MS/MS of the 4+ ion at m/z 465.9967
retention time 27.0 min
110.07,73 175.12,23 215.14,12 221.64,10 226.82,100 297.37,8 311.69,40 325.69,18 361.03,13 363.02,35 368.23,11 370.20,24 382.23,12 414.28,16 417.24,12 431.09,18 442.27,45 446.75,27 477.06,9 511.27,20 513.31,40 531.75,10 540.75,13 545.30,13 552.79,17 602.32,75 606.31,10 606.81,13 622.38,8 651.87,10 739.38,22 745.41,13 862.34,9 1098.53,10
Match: [+304.2071]-HAHLEETHGQIER (confidence 99%)
Monoisotopic mass: 1859.9563 Da
Observed mass: 1859.958 Da
Peptide ends: one end was not made by the enzyme
Order taken from the database: I11-E12
Peak assignments:
* 110.07 = Imm-H
* 175.12 = y(1)
* 221.64 = b(1)^2+
* 325.69 = b(3)^2+
* 370.20 = y(6)^2+
* 382.23 = b(4)^2+
* 414.28 = a(1)
* 417.24 = y(3)
* 442.27 = b(1)
* 446.75 = b(5)^2+
* 511.27 = b(6)^2+
* 513.31 = b(2)
* 540.75 = y(9)-H2O^2+
* 545.30 = y(4)
* 552.79 = b(7)-H2O^2+
* 602.32 = y(5)
* 606.31 = y(10)^2+
* 606.81 = y(10)^2+ M+1
* 622.38 = a(3)
* 739.38 = y(6)
* 1098.53 = y(9)

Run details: Digestion: trypsin. The instrument used was Orbitrap Fusion Lumos.